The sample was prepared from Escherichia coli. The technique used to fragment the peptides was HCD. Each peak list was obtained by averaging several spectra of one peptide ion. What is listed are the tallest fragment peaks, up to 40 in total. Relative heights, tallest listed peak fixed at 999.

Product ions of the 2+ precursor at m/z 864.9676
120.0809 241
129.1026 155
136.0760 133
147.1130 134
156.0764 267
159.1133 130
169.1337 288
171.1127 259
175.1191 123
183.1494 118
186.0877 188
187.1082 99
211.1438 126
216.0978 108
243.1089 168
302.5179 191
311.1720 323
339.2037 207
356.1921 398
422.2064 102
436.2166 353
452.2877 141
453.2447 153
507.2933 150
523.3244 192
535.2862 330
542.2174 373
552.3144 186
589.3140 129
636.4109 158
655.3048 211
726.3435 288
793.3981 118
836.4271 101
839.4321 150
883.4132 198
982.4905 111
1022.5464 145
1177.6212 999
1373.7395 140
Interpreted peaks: 156.0764 = y1; 171.1127 = b2; 183.1494 = int PL-CO; 186.0877 = int AN; 211.1438 = int PL; 243.1089 = int GAN; 311.1720 = int NPV; 339.2037 = int PLQ; 356.1921 = b4; 436.2166 = b5-NH3; 452.2877 = int PLQL; 453.2447 = b5; 523.3244 = int PLQLA; 535.2862 = b6-NH3; 542.2174 = y5; 552.3144 = b6; 589.3140 = y11(2+); 636.4109 = int PLQLAI; 655.3048 = y6; 726.3435 = y7; 839.4321 = y8; 1177.6212 = y11; 1373.7395 = y13
Proposed sequence: LGANPVPLQLAIGAEEH [99%]
Molecular formula: C77H125N21O24
Calculated monoisotopic mass: 1727.9206 Da
Share of listed intensity explained: 70%
Backbone bonds with an ion: 9 of 16
Protein: Elongation factor G (fusA, P0A6M8)
Residues: 162-178
Taxon: Escherichia coli